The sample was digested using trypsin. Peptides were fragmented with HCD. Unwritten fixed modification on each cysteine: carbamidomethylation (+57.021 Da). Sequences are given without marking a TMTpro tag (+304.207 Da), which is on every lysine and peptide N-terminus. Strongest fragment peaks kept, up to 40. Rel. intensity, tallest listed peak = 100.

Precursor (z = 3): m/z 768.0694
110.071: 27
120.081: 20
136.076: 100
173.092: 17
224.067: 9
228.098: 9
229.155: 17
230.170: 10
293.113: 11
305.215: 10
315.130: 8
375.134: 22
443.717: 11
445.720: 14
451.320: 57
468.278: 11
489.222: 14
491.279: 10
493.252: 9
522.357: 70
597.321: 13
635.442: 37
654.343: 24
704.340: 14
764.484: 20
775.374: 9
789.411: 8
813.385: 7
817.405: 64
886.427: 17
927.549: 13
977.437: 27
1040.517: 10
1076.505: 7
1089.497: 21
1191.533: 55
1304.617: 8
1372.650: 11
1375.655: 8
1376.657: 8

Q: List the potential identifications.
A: YEGYCVDLAYEIAK, 99%

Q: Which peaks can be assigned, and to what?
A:
  136.076 imm Y
  522.357 y(2)
  817.405 b(4)
  451.320 y(1)
  1191.533 b(7)
  635.442 y(3)
  977.437 b(5)
  654.343 b(3)
  375.134 int(CVD)
  764.484 y(4)
  597.321 b(2)
  927.549 y(5)
  293.113 int(YE)
  468.278 b(1)
  305.215 tag ion
  491.279 y(6)-NH3 2+
  789.411 a(4)
  1304.617 b(8)
  1376.657 b(9) isotope
  1375.655 b(9)
  1076.505 b(6)

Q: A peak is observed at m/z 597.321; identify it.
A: The peak at m/z 597.321 is assigned to b(2), which represents the first 2 residues (YE), charge 1+.

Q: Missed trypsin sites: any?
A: None present.

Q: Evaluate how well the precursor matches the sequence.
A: The theoretical value, m/z 768.0689, yields a relative error of +0.7 ppm.